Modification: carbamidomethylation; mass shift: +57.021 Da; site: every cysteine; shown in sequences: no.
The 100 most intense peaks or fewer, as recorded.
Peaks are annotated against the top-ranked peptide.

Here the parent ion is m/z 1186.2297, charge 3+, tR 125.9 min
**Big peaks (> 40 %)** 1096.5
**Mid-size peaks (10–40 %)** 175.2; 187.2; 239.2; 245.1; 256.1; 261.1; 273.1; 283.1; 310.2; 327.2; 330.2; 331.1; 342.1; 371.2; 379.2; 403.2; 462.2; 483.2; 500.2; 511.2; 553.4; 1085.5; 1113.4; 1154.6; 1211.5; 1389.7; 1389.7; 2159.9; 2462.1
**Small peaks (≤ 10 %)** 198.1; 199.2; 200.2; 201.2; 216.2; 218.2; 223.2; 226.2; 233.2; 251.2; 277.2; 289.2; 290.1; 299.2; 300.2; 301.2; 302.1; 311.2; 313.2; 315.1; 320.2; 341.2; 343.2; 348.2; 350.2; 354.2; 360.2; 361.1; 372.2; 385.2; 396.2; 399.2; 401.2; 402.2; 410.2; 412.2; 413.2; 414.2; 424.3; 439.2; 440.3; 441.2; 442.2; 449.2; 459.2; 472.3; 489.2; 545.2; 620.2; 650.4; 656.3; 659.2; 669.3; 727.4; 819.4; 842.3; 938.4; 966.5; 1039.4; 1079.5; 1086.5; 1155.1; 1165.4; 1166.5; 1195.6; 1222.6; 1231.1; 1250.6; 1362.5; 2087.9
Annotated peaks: 175.2 y1, 402.2 y3, 489.2 y4, 245.1 y4 2+, 620.2 y5, 1039.4 y8, 1096.5 y9, 1211.5 y10, 256.1 b2, 371.2 b3, 500.2 b4, 360.2 b6 2+, 819.4 b7, 410.2 b7 2+, 966.5 b8, 1113.4 b9, 1231.1 b21 2+, 385.2 y3-NH3, 1079.5 y9-NH3, 239.2 b2-NH3, 354.2 b3-NH3, 483.2 b4-NH3, 1389.7 b11-NH3, 938.4 a8, 1085.5 a9, 472.3 y4-NH3 or a4, 1250.6 b10 or b22-H2O 2+
First choice: VRDEFATFFHRPQTLALGVCN[Deamidated]GCQMMSNLR
Chance of being right: 98%
Close rivals: nothing close
Mods: deamidation on N21; Molecular formula: C152H238N46O45S4; Monoisotopic mass: 3555.6632 Da; Precursor error: +1.1 ppm; Matched intensity: 36%; Cleavages seen: 14 of 29; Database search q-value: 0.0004; Protein match: Phosphoribosylformylglycinamidine synthase (purL, Q8XA46); Residues: 1116-1145; Taxon: Escherichia coli; Measured neutral mass: 3555.667 Da; Residues the ladder does not order: V1-R2, F5-A6, H10-C20, C23-M25, N28-L29

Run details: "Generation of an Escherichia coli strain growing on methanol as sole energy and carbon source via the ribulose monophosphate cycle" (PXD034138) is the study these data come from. Origin (species): Escherichia coli. Recorded for this sample: material: cells. Protein cleavage by trypsin. Which instrument? Orbitrap Fusion Lumos. Fragments were measured at unit resolution, so match them within 0.5 m/z.